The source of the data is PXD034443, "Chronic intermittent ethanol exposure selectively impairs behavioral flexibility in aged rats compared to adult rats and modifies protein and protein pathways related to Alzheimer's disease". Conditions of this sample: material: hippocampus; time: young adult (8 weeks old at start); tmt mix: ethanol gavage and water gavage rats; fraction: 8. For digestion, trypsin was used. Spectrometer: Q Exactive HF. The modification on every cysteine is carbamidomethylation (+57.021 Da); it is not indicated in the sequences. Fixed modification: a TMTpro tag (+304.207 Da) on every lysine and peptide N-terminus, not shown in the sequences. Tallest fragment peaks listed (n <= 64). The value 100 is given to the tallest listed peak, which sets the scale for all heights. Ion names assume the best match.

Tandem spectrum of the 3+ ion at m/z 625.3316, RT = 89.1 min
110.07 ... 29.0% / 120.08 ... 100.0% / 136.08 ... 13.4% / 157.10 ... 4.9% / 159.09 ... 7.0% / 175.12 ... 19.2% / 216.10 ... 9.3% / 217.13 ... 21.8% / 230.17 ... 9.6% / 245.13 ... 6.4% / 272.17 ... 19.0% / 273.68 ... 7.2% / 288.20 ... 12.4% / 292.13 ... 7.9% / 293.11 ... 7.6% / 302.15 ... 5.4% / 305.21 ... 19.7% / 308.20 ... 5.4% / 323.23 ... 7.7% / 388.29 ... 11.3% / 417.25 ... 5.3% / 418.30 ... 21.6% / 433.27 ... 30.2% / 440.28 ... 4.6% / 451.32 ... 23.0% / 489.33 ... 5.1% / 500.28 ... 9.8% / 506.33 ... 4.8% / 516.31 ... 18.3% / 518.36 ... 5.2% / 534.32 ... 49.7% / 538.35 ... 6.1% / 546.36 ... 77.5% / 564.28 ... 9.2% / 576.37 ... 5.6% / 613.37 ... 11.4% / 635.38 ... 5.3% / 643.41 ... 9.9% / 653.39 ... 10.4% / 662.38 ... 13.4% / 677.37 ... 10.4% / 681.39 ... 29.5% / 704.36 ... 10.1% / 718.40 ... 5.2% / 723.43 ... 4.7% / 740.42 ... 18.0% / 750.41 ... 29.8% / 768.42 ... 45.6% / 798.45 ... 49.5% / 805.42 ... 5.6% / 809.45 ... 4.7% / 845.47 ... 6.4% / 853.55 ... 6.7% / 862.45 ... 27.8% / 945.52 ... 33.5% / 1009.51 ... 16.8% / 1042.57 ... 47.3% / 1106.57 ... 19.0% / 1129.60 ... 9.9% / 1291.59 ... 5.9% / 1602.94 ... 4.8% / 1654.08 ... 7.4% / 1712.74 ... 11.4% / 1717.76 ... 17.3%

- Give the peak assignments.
  175.12 (y1), 288.20 (y2), 417.25 (y3), 564.28 (y4), 677.37 (y5), 805.42 (y6), 862.45 (y7), 1009.51 (y8), 1106.57 (y9), 433.27 (b1), 534.32 (b2), 681.39 (b3), 768.42 (b4), 500.28 (y4-CH4SO), 613.37 (y5-CH4SO), 798.45 (y7-CH4SO), 945.52 (y8-CH4SO), 1042.57 (y9-CH4SO), 1129.60 (y10-CH4SO), 516.31 (b2-H2O), 750.41 (b4-H2O), 506.33 (a2), 653.39 (a3), 740.42 (a4), 217.13 (internal PF-CO), 245.13 (internal PF), 302.15 (internal PFG), 120.08 (immonium F), 305.21 (cleaved tag)

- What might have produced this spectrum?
  QTFSPFGQIM[+15.9949]EIR
Probability correct: 0.99

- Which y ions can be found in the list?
  y1, y2, y3, y4, y5, y6, y7, y8 and y9.

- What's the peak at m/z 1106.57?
  m/z 1106.57 is y9: the last 9 residues (PFGQIMEIR), charge 1+.

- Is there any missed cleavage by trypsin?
  No.

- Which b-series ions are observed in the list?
  b1, b2, b3 and b4.